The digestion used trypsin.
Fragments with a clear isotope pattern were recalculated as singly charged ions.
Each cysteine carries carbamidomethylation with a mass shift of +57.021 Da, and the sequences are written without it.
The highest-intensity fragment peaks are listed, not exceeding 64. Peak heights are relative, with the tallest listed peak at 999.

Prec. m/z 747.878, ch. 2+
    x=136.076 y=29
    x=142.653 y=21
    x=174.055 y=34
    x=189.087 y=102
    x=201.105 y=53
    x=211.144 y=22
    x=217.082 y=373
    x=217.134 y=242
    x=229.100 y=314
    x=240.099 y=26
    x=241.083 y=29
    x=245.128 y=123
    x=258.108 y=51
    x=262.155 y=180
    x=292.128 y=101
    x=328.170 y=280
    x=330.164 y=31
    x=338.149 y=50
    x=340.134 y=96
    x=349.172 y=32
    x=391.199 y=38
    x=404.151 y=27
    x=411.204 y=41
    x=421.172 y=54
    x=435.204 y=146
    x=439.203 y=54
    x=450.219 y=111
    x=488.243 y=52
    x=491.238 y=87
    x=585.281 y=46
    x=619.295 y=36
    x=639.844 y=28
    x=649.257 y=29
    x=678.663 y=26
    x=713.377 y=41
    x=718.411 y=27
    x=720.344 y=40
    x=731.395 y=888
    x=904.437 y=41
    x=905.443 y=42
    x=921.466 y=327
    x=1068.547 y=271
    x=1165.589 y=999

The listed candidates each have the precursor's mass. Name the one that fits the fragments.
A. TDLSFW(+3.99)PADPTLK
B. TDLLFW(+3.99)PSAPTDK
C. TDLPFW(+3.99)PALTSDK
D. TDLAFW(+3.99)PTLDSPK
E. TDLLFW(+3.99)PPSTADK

C: TDLPFW(+3.99)PALTSDK. Count of matched b and y ions: 4 for A, 5 for B, 9 for C, 4 for D and 5 for E.

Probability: 0.90
Fragment annotation:
* 189.087 = a2
* 211.144 = int. LP
* 217.082 = b2
* 217.134 = int. PF-CO
* 245.128 = int. PF
* 330.164 = b3
* 338.149 = int. FW(+3.99)
* 349.172 = y3
* 435.204 = int. PFW(+3.99)
* 450.219 = y4
* 639.844 = y11++
* 713.377 = y7-H2O
* 731.395 = y7
* 904.437 = y8-NH3
* 905.443 = y8-NH3 13C
* 921.466 = y8
* 1068.547 = y9
* 1165.589 = y10